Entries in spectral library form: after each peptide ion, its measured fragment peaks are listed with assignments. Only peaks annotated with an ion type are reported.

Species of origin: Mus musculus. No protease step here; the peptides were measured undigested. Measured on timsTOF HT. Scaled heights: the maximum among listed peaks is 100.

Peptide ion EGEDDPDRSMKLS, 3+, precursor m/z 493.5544
x 219.133 ab 4 ann y2
x 298.102 ab 7 ann b3-H2O
x 347.228 ab 6 ann y3
x 361.203 ab 3 ann y6^2
x 413.132 ab 5 ann b4-H2O
x 418.721 ab 6 ann y7^2
x 458.240 ab 8 ann y8-H2O^2
x 467.245 ab 100 ann y8^2
x 515.754 ab 8 ann y9-H2O^2
x 524.760 ab 30 ann y9^2
x 528.161 ab 8 ann b5-H2O
x 565.301 ab 3 ann y5
x 573.267 ab 7 ann y10-H2O^2
x 582.272 ab 33 ann y10^2
x 587.265 ab 16 ann internal PDRSM
x 637.783 ab 3 ann y11-H2O^2
x 638.285 ab 4 ann y11-NH3^2
x 646.798 ab 6 ann y11^2
x 675.304 ab 13 ann y12^2
x 715.355 ab 18 ann internal PDRSMK
x 933.487 ab 2 ann y8
Confidence: 99%

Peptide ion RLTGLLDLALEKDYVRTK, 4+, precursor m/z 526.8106
x 386.251 ab 9 ann y3-H2O
x 428.263 ab 51 ann b4
x 442.271 ab 10 ann internal ALEK
x 513.353 ab 42 ann a5
x 519.787 ab 18 ann y8^2
x 541.346 ab 100 ann b5
x 576.327 ab 23 ann y9^2
x 611.840 ab 19 ann y10^2
x 612.350 ab 11 ann y16^3
x 654.436 ab 14 ann b6
x 668.384 ab 8 ann y11^2
x 725.899 ab 24 ann y12^2
x 769.465 ab 12 ann b7
x 781.419 ab 36 ann y6
x 782.446 ab 9 ann y13^2
x 953.573 ab 9 ann b9
Confidence: 99%